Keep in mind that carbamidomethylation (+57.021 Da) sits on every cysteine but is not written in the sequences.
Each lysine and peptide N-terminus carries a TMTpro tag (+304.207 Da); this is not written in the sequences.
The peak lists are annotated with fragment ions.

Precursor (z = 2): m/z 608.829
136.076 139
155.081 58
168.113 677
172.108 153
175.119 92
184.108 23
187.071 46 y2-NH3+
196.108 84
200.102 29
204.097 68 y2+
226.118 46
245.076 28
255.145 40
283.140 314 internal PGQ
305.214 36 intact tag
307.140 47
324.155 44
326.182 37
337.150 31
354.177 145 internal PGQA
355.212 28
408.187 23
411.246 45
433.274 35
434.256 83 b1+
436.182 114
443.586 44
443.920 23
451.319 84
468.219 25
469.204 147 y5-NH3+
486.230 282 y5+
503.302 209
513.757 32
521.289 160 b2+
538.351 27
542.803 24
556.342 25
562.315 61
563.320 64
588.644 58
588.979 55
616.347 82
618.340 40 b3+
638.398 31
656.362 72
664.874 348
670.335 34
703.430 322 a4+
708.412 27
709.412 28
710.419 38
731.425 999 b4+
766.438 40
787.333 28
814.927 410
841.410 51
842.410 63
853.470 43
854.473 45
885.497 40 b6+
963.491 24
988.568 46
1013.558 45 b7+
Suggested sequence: ESPLPGQAN, near certain
Formula: C46[13C]7H86N12[15N]2O18 | Share of listed intensity explained: 41% | Bond coverage: 6 of 8 | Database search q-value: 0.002 | From protein: Tumor protein p63-regulated gene 1-like protein (Tprg1l, Q9DBS2) | Organism: Mus musculus | Neutral mass: 1215.643 Da | Order taken from the database: P5-G6, A8-N9

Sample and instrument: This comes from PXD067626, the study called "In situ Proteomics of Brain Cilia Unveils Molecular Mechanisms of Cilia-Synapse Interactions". This sample is of Mus musculus origin. Proteins were digested with trypsin. Fragmentation mode: HCD.